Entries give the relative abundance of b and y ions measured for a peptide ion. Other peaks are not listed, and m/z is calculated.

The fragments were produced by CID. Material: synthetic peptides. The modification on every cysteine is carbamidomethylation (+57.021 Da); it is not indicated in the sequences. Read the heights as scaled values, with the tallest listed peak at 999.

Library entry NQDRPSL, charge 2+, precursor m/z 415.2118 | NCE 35
132.1019; 95 = y1,
219.1339; 24 = y2,
243.1088; 369 = b2,
306.1484; 24 = b5^2,
316.1867; 166 = y3,
349.6645; 262 = b6^2,
358.1357; 333 = b3,
472.2878; 143 = y4,
514.2368; 143 = b4,
587.3148; 999 = y5,
698.3217; 119 = b6,
715.3734; 24 = y6

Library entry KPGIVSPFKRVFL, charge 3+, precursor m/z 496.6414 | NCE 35
226.1550; 30 = b2,
279.1703; 20 = y2,
331.7210; 20 = y5^2,
340.2105; 20 = b7^2,
378.2387; 10 = y3,
396.2605; 20 = b4,
453.7816; 709 = y7^2,
477.7922; 30 = b9^2,
534.3398; 50 = y4,
546.8318; 40 = y9^2,
555.8428; 10 = b10^2,
582.3610; 60 = b6,
603.3739; 30 = y10^2,
605.3770; 30 = b11^2,
631.8846; 230 = y11^2,
662.4348; 90 = y5,
678.9112; 150 = b12^2,
679.4138; 190 = b7,
680.4110; 999 = y12^2,
809.5032; 40 = y6,
826.4822; 20 = b8,
906.5560; 80 = y7,
993.5880; 60 = y8,
1092.6564; 20 = y9

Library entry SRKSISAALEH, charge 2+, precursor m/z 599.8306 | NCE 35
244.1404; 10 = b2,
285.1194; 80 = y2,
372.2354; 30 = b3,
398.2034; 60 = y3,
401.2325; 10 = b8^2,
414.2165; 10 = y8^2,
457.7745; 30 = b9^2,
459.2674; 30 = b4,
469.2405; 60 = y4,
522.2958; 100 = b10^2,
540.2776; 40 = y5,
556.3146; 40 = y10^2,
572.3515; 110 = b5,
627.3097; 60 = y6,
659.3835; 20 = b6,
730.4206; 70 = b7,
740.3937; 20 = y7,
801.4577; 170 = b8,
827.4258; 30 = y8,
914.5418; 420 = b9,
955.5208; 50 = y9,
1043.5844; 999 = b10

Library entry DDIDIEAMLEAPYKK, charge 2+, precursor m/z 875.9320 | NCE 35
275.2078; 20 = y2,
344.1452; 40 = b3,
424.7475; 20 = y7^2,
438.2711; 20 = y3,
459.1722; 110 = b4,
525.7863; 30 = y9^2,
535.3239; 170 = y4,
572.2562; 40 = b5,
590.3076; 20 = y10^2,
606.3610; 160 = y5,
646.8496; 60 = y11^2,
701.2988; 60 = b6,
704.3630; 110 = y12^2,
735.4036; 110 = y6,
760.9051; 280 = y13^2,
772.3359; 80 = b7,
802.8793; 70 = b14^2,
818.4186; 320 = y14^2,
848.4876; 999 = y7,
903.3764; 70 = b8,
979.5281; 130 = y8,
1016.4605; 70 = b9,
1050.5652; 180 = y9,
1145.5031; 50 = b10,
1179.6078; 210 = y10,
1216.5402; 50 = b11,
1292.6919; 60 = y11,
1407.7189; 30 = y12,
1476.6562; 10 = b13,
1604.7512; 20 = b14

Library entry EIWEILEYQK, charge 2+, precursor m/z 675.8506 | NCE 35
243.1339; 70 = b2,
275.1714; 50 = y2,
429.2133; 110 = b3,
438.2347; 460 = y3,
554.7873; 480 = y8^2,
558.2559; 200 = b4,
567.2773; 999 = y4,
611.3293; 30 = y9^2,
680.3614; 290 = y5,
784.4240; 390 = b6,
793.4454; 470 = y6,
913.4666; 230 = b7,
922.4880; 260 = y7,
1076.5299; 80 = b8,
1108.5674; 390 = y8,
1204.5885; 110 = b9

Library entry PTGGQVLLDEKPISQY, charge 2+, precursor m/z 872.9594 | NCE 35
310.1397; 60 = y2,
313.1506; 50 = b4,
397.1718; 130 = y3,
441.2092; 230 = b5,
490.2402; 40 = y8^2,
510.2558; 30 = y4,
540.2776; 340 = b6,
546.7822; 20 = y9^2,
569.8088; 30 = b11^2,
603.3243; 30 = y10^2,
607.3086; 659 = y5,
618.3351; 80 = b12^2,
653.3617; 340 = b7,
674.8772; 260 = b13^2,
716.8878; 60 = y12^2,
718.3932; 120 = b14^2,
735.4036; 360 = y6,
745.3985; 40 = y13^2,
766.4457; 579 = b8,
773.9092; 150 = y14^2,
782.4225; 380 = b15^2,
824.4330; 120 = y15^2,
864.4462; 999 = y7,
881.4727; 300 = b9,
979.4731; 689 = y8,
1010.5153; 180 = b10,
1092.5571; 629 = y9,
1138.6102; 529 = b11,
1205.6412; 579 = y10,
1235.6631; 30 = b12,
1304.7096; 220 = y11,
1348.7471; 500 = b13,
1435.7792; 110 = b14,
1489.7897; 40 = y13,
1546.8112; 50 = y14

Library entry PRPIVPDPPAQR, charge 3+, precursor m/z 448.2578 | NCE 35
236.1373; 20 = y4^2,
282.1868; 100 = b5^2,
284.6637; 609 = y5^2,
330.7132; 50 = b6^2,
374.2146; 10 = y3,
388.2267; 390 = b7^2,
390.7036; 999 = y7^2,
436.7531; 170 = b8^2,
440.2378; 40 = y8^2,
464.2980; 60 = b4,
471.2674; 130 = y4,
545.3062; 10 = y10^2,
563.3664; 749 = b5,
568.3202; 320 = y5,
683.3471; 30 = y6,
775.4461; 190 = b7,
780.3999; 70 = y7

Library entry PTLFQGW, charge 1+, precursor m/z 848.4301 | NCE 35
262.1186; 10 = y2,
312.1918; 180 = b3,
390.1772; 190 = y3,
459.2602; 430 = b4,
537.2456; 300 = y4,
587.3188; 999 = b5,
644.3402; 470 = b6,
650.3297; 90 = y5

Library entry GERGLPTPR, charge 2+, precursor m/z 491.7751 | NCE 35
175.1190; 60 = y1,
187.0713; 20 = b2,
272.1717; 60 = y2,
343.1725; 100 = b3,
356.1928; 10 = b7^2,
373.2194; 20 = y3,
398.7430; 490 = y7^2,
400.1939; 30 = b4,
463.2643; 40 = y8^2,
470.2722; 999 = y4,
513.2780; 90 = b5,
583.3562; 40 = y5,
610.3307; 20 = b6,
640.3777; 250 = y6,
711.3784; 180 = b7,
808.4312; 30 = b8

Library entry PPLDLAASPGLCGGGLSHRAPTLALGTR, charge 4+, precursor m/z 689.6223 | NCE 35
423.2238; 70 = b4,
446.2722; 30 = y4,
483.9477; 20 = y14^3,
502.9548; 40 = y15^3,
517.3093; 30 = y5,
528.3196; 30 = y10^2,
536.3079; 30 = b5,
575.3055; 360 = y17^3,
596.8491; 80 = y11^2,
607.3450; 40 = b6,
613.0002; 80 = y18^3,
619.6527; 50 = b19^3,
630.3933; 20 = y6,
632.0074; 20 = y19^3,
640.3651; 170 = y12^2,
643.3317; 80 = b20^3,
664.3583; 280 = y20^3,
675.6827; 10 = b21^3,
678.3821; 80 = b7,
696.9072; 30 = y13^2,
709.3652; 20 = b22^3,
725.4178; 100 = y14^2,
731.4410; 20 = y7,
747.0599; 130 = b23^3,
753.9286; 190 = y15^2,
765.4141; 160 = b8,
770.7390; 40 = b24^3,
778.4218; 50 = y24^3,
782.4393; 999 = y16^2,
808.4337; 20 = b25^3,
816.7640; 20 = y25^3,
828.4938; 50 = y8,
854.4587; 40 = y26^3,
862.4669; 889 = b9,
886.8096; 30 = y27^3,
899.5309; 10 = y9,
918.9967; 30 = y18^2,
919.4883; 260 = b10,
947.5074; 110 = y19^2,
964.4940; 30 = b20^2,
996.0338; 100 = y20^2,
1032.5724; 110 = b11,
1039.5498; 20 = y21^2,
1192.6909; 10 = y11

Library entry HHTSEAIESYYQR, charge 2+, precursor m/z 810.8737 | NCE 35
275.1251; 280 = b2,
303.1775; 10 = y2,
332.1459; 10 = b6^2,
376.1728; 30 = b3,
388.6879; 80 = b7^2,
423.1931; 60 = y6^2,
453.2092; 40 = b8^2,
463.2048; 30 = b4,
466.2408; 80 = y3,
496.7253; 20 = b9^2,
515.2536; 20 = y8^2,
578.2569; 30 = b10^2,
579.7749; 20 = y9^2,
592.2474; 70 = b5,
623.2910; 40 = y10^2,
629.3042; 80 = y4,
659.7886; 50 = b11^2,
663.2845; 100 = b6,
673.8148; 20 = y11^2,
716.3362; 220 = y5,
742.3442; 979 = y12^2,
776.3686; 170 = b7,
845.3788; 180 = y6,
905.4112; 140 = b8,
958.4629; 130 = y7,
992.4432; 10 = b9,
1029.5000; 320 = y8,
1155.5065; 20 = b10,
1158.5426; 90 = y9,
1245.5746; 460 = y10,
1318.5698; 70 = b11,
1346.6223; 999 = y11,
1446.6284; 30 = b12,
1483.6812; 20 = y12